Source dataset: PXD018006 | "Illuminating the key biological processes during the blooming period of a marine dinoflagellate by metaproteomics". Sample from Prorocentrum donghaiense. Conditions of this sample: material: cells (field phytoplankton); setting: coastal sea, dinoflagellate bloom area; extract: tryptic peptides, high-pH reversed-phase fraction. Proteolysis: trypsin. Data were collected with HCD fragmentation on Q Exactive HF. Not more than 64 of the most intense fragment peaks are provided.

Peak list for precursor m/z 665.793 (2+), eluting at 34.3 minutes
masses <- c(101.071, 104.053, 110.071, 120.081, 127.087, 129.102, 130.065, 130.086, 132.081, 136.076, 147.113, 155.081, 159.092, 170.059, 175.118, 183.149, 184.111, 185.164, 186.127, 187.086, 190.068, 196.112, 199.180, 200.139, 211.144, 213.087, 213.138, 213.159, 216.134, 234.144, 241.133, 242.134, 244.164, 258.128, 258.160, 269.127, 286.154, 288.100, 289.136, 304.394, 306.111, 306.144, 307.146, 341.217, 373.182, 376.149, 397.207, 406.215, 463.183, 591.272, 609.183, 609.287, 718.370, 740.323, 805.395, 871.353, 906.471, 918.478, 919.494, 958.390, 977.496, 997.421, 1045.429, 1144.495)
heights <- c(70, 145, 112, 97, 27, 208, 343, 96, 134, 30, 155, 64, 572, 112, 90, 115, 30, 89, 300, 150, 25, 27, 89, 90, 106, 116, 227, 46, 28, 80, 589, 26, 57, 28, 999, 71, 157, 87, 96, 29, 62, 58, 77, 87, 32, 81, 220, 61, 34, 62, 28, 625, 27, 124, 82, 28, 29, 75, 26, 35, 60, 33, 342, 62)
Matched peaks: immonium M (104.05) | y1-H2O (129.10) | y1-NH3 (130.09) | immonium Y (136.08) | y1 (147.11) | immonium W (159.09) | internal PD (213.09) | y2-H2O (216.13) | y2 (234.14) | a2 (258.16) | b2 (286.15) | internal SSM-H2O (288.10) | internal SSM (306.11) | b3 (373.18) | internal PDY (376.15) | y3 (397.21) | internal PDYS (463.18) | y5-H2O (591.27) | y5 (609.29) | y6 (740.32) | y7 (871.35) | y8 (958.39) | y9 (1045.43) | y10 (1144.50)
Possible identities:
- WVSSMMPDYSK - confident, 99%
Modifications: none
Formula: C59H87N13O18S2
Calculated mass: 1329.5733 Da
Matched intensity: 53%
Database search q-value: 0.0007
From protein: DnaJ homolog subfamily C member 16 (PCOR1329_LOCUS81805, A0ABN9Y230)
Residues: 245-255
Observed mass: 1329.571 Da
Order not fixed by the main ion series: P7-D8